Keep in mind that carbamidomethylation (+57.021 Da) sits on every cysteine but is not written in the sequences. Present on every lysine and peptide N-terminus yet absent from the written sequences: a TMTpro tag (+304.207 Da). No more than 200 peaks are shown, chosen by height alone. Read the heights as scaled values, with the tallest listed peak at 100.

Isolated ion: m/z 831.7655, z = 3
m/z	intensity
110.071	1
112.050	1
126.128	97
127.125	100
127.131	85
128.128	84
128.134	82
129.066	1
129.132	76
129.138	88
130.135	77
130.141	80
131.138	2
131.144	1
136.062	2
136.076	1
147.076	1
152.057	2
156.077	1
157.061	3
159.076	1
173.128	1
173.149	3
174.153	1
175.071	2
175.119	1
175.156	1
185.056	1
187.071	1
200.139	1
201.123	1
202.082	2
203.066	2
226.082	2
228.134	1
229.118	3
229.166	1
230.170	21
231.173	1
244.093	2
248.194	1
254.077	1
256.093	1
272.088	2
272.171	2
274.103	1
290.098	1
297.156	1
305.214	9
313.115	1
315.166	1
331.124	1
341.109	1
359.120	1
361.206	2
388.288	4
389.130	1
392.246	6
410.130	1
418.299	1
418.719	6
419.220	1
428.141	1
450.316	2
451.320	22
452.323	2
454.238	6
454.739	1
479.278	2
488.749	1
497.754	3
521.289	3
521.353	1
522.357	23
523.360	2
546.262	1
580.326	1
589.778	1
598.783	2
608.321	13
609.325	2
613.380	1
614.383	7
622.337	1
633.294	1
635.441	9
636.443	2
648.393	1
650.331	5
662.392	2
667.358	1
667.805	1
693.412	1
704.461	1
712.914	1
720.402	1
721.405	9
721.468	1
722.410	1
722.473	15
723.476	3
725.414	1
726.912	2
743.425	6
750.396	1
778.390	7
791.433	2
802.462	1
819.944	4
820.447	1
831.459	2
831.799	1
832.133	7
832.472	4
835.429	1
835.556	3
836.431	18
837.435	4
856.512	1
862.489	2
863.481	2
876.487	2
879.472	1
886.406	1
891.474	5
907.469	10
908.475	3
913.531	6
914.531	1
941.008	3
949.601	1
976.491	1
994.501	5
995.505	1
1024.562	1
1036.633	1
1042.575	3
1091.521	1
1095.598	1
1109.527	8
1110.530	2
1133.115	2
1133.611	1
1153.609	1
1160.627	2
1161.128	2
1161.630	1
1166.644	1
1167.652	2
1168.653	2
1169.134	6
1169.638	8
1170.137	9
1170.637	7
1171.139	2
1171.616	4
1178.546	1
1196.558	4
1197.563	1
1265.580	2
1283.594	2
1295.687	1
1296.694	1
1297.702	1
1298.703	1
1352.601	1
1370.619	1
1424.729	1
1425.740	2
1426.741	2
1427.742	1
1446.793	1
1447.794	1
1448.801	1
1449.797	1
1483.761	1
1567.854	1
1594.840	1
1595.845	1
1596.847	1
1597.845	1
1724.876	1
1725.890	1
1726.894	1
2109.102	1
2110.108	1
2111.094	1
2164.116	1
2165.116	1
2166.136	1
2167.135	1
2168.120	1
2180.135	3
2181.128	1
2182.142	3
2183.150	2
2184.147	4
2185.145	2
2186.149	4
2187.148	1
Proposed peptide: SSELDASDSSSSSNLSLAK (almost certain)
Modified residues: only the fixed ones | Formula: C90[13C]14H175N23[15N]4O42 | Monoisotopic mass: 2492.2739 Da | Share of listed intensity explained: 78% | Cleavages seen: 18 of 18 | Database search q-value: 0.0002 | Protein: MAP/microtubule affinity-regulating kinase 3 (MARK3, P27448) | Protein positions: 368-386 | Species: Homo sapiens | Precursor neutral mass: 2492.275 Da | Residues whose order the peaks leave open: none
Fragment matches:
127.125: reporter
126.128: reporter
129.138: reporter
127.131: reporter
128.128: reporter
128.134: reporter
130.141: reporter
130.135: reporter
129.132: reporter
522.357: y2
451.320: y1
836.431: b5
722.473: y4
608.321: b3
907.469: b6
305.214: tag ion
721.405: b4
635.441: y3
1109.527: b8
392.246: b1
994.501: b7
837.435: b5 M+1
1196.558: b9
723.476: y4 M+1
157.061: internal SS-H2O
229.118: internal LD
835.556: y5
908.475: b6 M+1
203.066: internal SD
523.360: y2 M+1
452.323: y1 M+1
1110.530: b8 M+1
175.071: internal SS
272.088: internal SDS-H2O
131.138: reporter
479.278: b2
1265.580: b10-H2O
202.082: internal SN
1283.594: b10
636.443: y3 M+1
609.325: b3 M+1
949.601: y6
722.410: b4 M+1
995.505: b7 M+1
256.093: internal DAS-H2O
131.144: reporter
750.396: y12++
200.139: internal NL-CO
290.098: internal SDS
1178.546: b9-H2O
201.123: internal LS
315.166: internal SNL
1197.563: b9 M+1
976.491: b7-H2O
187.071: internal DA
159.076: internal AS
274.103: internal DAS
228.134: internal NL
704.461: y4-H2O
1036.633: y7
1091.521: b8-H2O
147.076: internal SS-CO
1352.601: b11-H2O
879.472: a6
173.128: internal LS-CO
1370.619: b11
389.130: internal DASD
185.056: internal SD-H2O
580.326: a3
693.412: a4
297.156: internal SNL-H2O
Probably mixed in: SEEQLKEEGIEYK (3+, m/z 832.13): b2 521.289, y2 614.383, b3 650.331, y3 743.425, b4 778.390, y4 856.512, b5 891.474, y5 913.531, y6 1042.575, y7 1171.616

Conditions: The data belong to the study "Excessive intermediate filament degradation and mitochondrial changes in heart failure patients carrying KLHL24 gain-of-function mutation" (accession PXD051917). The material is from Homo sapiens. The proteins underwent trypsin digestion. Spectra from Orbitrap Exploris 480, fragmentation method HCD.